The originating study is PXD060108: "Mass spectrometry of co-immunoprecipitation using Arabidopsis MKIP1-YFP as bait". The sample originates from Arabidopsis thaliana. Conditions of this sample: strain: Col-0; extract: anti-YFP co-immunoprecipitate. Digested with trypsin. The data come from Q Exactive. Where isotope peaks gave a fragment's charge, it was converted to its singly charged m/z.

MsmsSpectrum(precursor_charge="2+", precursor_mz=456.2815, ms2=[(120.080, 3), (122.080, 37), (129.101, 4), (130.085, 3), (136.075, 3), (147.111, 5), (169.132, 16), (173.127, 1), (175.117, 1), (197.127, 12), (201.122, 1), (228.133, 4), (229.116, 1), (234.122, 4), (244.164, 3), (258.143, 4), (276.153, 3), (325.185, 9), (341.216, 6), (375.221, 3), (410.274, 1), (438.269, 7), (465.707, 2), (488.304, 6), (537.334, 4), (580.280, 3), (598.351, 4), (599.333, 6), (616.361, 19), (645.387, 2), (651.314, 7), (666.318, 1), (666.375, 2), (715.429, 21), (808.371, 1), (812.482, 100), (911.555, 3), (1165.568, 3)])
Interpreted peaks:
- 129.10: y1-H2O
- 130.09: y1-NH3
- 147.11: y1
- 169.13: a2
- 197.13: b2
- 201.12: internal VE-CO
- 228.13: internal VQ
- 229.12: internal VE
- 258.14: y2-H2O
- 276.15: y2
- 325.19: internal PVQ
- 341.22: internal VQL
- 375.22: y3
- 438.27: internal PVQL
- 488.30: y4
- 537.33: b5
- 598.35: y5-H2O
- 599.33: y5-NH3
- 616.36: y5
- 666.38: internal PVQLVE
- 715.43: y6
- 812.48: y7
Candidate: VPVQLVEK
Confidence: very high
Mods: none | Molecular formula: C42H74N10O12 | Precursor error: -0.4 ppm | Intensity explained: 76% | Order not shown by the fragments: none